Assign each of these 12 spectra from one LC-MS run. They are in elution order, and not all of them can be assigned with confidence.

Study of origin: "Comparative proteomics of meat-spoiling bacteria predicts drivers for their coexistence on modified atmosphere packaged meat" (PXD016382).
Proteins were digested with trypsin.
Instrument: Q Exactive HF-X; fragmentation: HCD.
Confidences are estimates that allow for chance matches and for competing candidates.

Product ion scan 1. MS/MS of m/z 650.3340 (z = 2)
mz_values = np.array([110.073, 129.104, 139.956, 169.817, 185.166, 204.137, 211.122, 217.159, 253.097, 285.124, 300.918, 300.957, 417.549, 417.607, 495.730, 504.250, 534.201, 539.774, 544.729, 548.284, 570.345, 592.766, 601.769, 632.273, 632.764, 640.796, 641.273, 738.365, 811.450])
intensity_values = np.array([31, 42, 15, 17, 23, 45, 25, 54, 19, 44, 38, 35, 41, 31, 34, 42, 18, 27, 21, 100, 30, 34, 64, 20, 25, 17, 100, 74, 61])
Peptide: not identified
Observed mass: 1298.653 Da

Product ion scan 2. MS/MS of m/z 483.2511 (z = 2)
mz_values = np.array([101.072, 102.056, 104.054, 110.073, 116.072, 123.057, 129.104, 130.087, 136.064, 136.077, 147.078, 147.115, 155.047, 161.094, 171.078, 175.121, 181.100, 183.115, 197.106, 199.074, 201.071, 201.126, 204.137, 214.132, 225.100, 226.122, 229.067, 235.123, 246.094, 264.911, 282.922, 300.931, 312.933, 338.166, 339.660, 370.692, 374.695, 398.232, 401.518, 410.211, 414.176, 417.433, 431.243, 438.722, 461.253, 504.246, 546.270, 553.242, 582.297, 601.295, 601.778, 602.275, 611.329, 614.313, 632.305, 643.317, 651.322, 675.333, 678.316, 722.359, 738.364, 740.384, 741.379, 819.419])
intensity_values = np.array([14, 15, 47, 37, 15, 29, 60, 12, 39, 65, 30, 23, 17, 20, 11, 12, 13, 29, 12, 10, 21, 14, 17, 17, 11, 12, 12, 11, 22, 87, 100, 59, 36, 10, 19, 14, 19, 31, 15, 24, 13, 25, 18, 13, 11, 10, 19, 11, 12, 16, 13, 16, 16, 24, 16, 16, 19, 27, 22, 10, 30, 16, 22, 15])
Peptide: no reliable match
Observed mass: 964.488 Da

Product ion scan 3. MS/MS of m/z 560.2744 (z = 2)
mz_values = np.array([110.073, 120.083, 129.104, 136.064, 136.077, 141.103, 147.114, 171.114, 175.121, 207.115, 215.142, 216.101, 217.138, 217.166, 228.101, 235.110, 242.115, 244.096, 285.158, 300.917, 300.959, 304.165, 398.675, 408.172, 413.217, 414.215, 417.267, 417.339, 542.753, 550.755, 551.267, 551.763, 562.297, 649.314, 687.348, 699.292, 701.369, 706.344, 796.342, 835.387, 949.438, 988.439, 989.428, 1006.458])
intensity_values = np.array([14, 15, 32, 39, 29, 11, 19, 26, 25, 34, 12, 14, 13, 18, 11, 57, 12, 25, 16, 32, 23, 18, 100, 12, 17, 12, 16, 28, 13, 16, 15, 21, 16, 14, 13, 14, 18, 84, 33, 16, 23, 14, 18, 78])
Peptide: none found
Observed mass: 1118.534 Da

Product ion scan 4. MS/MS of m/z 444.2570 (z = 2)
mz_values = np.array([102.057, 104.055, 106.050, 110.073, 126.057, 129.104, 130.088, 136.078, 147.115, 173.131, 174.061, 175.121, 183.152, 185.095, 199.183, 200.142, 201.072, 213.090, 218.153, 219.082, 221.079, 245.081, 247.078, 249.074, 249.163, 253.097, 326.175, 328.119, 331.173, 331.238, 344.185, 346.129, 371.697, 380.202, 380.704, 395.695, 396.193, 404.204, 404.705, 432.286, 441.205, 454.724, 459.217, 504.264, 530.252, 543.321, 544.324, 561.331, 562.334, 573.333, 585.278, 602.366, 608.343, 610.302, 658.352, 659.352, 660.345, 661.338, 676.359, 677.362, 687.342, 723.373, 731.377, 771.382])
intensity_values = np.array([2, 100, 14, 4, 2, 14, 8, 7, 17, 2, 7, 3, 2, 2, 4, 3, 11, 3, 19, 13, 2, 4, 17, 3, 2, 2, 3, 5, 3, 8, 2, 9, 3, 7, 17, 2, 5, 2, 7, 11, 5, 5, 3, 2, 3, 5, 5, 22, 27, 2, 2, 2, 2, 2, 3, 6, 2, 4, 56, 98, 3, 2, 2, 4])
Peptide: no confident match
Observed mass: 886.499 Da

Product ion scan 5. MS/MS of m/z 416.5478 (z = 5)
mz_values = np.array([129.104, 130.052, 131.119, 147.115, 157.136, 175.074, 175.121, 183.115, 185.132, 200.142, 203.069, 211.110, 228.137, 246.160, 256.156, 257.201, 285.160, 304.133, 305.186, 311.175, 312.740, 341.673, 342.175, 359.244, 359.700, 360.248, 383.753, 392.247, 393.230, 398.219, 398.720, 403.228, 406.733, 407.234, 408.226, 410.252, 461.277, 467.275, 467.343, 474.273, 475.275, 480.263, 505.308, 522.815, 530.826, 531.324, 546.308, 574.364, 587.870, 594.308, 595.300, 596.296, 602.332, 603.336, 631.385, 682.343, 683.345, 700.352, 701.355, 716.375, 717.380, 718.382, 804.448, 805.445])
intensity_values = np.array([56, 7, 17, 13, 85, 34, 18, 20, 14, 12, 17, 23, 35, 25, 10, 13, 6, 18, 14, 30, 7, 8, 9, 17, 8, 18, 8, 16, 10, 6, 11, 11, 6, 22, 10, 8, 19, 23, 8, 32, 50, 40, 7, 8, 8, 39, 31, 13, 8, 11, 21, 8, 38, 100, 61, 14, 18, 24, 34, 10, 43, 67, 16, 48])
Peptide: no peptide assigned
Observed mass: 2077.703 Da

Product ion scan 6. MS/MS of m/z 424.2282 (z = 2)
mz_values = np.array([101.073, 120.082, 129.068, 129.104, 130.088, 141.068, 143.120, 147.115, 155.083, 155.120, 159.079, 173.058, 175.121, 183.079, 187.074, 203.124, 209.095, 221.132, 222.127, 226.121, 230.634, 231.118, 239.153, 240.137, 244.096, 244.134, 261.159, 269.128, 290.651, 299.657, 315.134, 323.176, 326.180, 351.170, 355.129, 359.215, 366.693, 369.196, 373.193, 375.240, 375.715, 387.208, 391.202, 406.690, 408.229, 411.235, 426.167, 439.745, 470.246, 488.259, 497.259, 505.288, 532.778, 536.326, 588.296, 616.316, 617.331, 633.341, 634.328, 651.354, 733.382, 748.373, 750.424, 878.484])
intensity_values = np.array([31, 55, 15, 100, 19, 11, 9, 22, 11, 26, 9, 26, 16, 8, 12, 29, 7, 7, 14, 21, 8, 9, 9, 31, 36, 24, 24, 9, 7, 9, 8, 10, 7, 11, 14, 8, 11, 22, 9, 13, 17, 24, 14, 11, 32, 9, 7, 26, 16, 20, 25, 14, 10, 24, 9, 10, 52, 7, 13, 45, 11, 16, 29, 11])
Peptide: VMAEIER
Confidence: 0.30
Alternatives: -
Observed mass: 846.442 Da
Assignments: y1 175.121, a2 203.124, b2 231.118, y5 617.331, y6 748.373

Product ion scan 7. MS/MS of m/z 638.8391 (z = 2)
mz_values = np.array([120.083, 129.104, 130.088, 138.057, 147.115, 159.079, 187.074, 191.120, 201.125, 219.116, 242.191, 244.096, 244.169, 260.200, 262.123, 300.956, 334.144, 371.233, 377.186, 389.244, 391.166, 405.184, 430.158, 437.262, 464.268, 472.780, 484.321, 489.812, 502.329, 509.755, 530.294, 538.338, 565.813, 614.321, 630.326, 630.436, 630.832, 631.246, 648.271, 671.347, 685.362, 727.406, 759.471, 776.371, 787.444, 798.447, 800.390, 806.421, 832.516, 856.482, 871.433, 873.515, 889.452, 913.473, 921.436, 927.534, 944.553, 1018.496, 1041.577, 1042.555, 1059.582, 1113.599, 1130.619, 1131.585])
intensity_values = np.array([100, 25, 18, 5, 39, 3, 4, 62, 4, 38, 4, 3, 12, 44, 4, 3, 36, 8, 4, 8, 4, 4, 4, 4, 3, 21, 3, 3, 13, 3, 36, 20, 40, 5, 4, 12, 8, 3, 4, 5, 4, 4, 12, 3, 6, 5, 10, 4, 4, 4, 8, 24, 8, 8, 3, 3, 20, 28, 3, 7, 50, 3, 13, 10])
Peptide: unassigned
Observed mass: 1275.664 Da

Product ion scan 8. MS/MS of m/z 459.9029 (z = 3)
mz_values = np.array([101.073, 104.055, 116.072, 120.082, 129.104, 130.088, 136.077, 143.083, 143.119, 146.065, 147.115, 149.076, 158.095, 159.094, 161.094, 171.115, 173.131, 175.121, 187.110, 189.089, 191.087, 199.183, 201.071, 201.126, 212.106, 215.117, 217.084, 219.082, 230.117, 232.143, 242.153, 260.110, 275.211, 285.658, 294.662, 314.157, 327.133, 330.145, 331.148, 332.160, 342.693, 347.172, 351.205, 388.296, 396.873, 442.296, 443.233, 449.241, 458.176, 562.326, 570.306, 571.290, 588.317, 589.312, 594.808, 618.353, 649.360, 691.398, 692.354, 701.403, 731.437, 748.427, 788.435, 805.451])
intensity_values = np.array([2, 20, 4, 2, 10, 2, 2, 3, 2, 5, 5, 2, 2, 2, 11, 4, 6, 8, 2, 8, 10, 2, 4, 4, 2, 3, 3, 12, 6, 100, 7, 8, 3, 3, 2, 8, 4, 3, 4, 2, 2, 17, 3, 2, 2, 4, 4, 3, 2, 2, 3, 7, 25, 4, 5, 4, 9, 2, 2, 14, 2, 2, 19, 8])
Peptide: unknown
Observed mass: 1376.687 Da

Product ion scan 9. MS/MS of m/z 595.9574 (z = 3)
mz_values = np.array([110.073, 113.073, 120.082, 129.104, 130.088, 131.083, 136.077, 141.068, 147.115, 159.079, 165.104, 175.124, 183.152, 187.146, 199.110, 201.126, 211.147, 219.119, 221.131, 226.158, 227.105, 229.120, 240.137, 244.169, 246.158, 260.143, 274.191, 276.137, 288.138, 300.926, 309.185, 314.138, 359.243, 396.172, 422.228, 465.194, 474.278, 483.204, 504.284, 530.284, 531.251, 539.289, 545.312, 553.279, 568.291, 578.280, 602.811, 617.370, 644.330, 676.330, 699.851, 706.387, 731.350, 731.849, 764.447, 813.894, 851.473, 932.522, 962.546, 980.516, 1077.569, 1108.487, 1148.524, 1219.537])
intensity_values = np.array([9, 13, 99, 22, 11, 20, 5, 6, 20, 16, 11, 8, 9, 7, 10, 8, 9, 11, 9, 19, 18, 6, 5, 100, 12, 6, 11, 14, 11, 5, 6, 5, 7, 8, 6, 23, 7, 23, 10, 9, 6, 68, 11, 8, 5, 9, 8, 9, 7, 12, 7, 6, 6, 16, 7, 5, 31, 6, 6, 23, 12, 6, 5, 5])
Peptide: unknown
Observed mass: 1784.850 Da

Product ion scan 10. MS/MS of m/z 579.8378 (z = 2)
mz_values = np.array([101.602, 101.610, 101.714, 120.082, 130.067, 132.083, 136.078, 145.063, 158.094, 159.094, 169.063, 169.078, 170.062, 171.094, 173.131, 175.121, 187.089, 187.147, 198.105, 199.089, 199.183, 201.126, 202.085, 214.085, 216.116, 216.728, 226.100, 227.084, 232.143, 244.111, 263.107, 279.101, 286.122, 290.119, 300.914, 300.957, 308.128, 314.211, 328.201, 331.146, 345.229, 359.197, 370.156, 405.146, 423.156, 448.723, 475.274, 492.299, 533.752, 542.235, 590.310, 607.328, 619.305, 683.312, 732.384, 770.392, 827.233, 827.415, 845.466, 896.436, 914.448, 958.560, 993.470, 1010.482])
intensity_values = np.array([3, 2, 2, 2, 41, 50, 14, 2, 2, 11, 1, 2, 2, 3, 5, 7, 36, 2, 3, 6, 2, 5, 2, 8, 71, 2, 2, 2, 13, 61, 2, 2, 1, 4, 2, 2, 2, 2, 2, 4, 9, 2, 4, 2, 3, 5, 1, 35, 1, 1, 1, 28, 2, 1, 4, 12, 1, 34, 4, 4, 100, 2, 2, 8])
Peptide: not identified
Observed mass: 1157.661 Da

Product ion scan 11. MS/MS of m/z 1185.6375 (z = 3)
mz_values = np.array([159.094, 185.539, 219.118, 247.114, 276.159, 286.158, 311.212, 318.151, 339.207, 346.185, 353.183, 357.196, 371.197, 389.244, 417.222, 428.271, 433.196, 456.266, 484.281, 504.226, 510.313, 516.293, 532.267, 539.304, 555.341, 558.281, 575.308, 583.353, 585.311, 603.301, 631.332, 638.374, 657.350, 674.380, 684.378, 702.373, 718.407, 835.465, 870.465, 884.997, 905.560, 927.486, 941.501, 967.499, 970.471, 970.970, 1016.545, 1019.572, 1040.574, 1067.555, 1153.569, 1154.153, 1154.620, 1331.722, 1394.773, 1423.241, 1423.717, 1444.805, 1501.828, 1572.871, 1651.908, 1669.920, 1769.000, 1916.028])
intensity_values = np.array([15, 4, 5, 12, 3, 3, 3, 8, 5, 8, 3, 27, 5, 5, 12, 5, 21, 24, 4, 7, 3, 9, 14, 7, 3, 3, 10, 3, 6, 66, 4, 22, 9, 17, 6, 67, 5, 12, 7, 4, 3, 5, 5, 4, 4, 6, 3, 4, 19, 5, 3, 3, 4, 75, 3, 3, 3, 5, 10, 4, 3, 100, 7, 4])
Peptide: ELQLVGAPDKPGALILPENFGEIGEPFDFDKAK
Confidence: 0.55
Alternatives: -
Observed mass: 3553.891 Da
Assignments: b3-H2O 353.183, b3 371.197, b4 484.281, b5 583.353, y8 967.499, y17++ 970.471, y17++ iso1 970.970, y10 1153.569
Likely interfering peptide: AVWVM[+15.9949]VPAGIPTNSTIDTLIEK/2 at m/z 1186.15, with y2 276.159, b3 357.196, y3 389.244, b4 456.266, b5 603.301, b6 702.373, y6 718.407, b8 870.465, b9 927.486, y9 1019.572, b10 1040.574, y12 1331.722, y13 1444.805, y14 1501.828, y15 1572.871, y16 1669.920, y17 1769.000, y18 1916.028

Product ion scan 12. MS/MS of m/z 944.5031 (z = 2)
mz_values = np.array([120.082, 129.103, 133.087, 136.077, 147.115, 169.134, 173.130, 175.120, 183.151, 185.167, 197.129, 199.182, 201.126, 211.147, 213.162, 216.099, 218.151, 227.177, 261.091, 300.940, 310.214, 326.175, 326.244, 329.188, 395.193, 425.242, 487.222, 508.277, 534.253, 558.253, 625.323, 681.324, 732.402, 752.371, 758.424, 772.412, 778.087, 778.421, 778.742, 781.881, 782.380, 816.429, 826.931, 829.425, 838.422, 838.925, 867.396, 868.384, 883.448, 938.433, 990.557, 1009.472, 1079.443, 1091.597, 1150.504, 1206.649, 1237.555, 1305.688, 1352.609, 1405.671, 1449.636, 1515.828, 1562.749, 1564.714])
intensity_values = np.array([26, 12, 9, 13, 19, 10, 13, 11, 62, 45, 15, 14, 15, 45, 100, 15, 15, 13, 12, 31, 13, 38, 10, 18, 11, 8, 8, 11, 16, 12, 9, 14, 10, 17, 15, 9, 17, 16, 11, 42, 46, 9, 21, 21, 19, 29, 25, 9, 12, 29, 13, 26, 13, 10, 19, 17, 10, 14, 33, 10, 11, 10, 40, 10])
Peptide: no peptide assigned
Observed mass: 1886.992 Da